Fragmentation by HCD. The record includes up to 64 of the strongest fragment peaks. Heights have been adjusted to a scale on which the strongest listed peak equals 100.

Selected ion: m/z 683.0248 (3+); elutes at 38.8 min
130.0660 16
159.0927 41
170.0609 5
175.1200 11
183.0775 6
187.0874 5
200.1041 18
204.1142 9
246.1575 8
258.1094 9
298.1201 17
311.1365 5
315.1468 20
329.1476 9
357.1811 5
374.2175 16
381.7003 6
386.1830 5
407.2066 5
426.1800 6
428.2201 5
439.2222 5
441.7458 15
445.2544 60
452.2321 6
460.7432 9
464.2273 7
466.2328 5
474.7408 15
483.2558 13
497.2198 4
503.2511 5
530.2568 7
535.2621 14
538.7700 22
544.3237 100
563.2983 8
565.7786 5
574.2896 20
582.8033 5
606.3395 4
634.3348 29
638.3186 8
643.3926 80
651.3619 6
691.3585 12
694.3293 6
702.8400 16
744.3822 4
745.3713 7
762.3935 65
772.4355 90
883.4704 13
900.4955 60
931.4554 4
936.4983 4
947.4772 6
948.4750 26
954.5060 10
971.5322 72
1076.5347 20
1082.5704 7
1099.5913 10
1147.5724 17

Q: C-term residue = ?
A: Arginine, i.e. R.

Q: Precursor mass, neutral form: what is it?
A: 2046.053 Da; that is (m/z − 1.00728) times 3.

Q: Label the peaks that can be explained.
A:
mz,ion
175.1200,y1 +R
246.1575,y2 +A
374.2175,y3 +Q
445.2544,y4 +A
544.3237,y5 +V
643.3926,y6 +V
772.4355,y7 +E
900.4955,y8 +Q
971.5322,y9 +A
1099.5913,y10 +Q
407.2066,b4
535.2621,b5 +Q
634.3348,b6 +V
762.3935,b7 +Q
381.7003,b7^2+
948.4750,b8 +W
474.7408,b8^2+
1076.5347,b9 +Q
538.7700,b9^2+
1147.5724,b10 +A
574.2896,b10^2+
638.3186,b11^2+ +Q
702.8400,b12^2+ +E
883.4704,y8-NH3
441.7458,y8-H2O^2+
954.5060,y9-NH3
1082.5704,y10-NH3
744.3822,b7-H2O
745.3713,b7-NH3
931.4554,b8-NH3
530.2568,b9-NH3^2+
565.7786,b10-NH3^2+
694.3293,b12-NH3^2+
606.3395,a6
200.1041,int(QA)
258.1094,int(QE)
311.1365,int(AQE-H2O)
315.1468,int(QW)
329.1476,int(AQE)
357.1811,int(QEV)
386.1830,int(WQA)
428.2201,int(AQEV)
464.2273,int(PTHQ)
563.2983,int(PTHQV)
691.3585,int(PTHQVQ)
159.0927,immonium W

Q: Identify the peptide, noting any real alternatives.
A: APTHQVQWQAQEVVAQAR
Confidence: high

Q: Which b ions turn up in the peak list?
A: b4, b5, b6, b7, b8, b9, b10, b11 and b12.

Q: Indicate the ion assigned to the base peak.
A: m/z 544.3237 is due to y5, that is, the last 5 residues (VAQAR), charge 1+.

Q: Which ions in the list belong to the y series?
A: y1, y2, y3, y4, y5, y6, y7, y8, y9 and y10.